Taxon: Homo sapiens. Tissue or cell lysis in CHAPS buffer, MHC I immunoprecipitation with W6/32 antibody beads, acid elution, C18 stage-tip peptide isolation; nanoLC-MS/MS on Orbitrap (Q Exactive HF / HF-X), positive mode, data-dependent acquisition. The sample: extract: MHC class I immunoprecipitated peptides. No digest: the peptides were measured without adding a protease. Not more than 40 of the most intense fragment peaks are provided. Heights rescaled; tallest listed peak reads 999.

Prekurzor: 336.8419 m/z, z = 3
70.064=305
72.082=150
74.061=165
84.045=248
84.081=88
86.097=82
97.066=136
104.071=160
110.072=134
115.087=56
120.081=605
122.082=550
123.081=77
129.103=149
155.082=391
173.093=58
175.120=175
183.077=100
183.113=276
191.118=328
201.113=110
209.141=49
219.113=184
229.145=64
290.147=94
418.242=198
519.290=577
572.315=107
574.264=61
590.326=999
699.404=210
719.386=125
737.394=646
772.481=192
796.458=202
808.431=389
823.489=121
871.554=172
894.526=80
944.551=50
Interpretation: EAAFATKDR (99%)
Mods: none
Mass error: +0.3 ppm
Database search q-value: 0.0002
Source protein: Myc-associated zinc finger protein (MAZ, P56270)
Protein positions: 372-380
Taxon: Homo sapiens
Precursor neutral mass: 1007.504 Da
Peaks accounted for:
y1 +R	175.12
y2 +D	290.15
y3 +K	418.24
y4 +T	519.29
y5 +A	590.33
y6 +F	737.39
y7 +A	808.43
y3-NH3++	201.11
y5-H2O	572.32
b2-H2O	183.08
a2	173.09
internal-AF-CO	191.12
internal-AF	219.11
immonium T	74.06
immonium E-H2O	84.05
immonium K-NH3	84.08
immonium F	120.08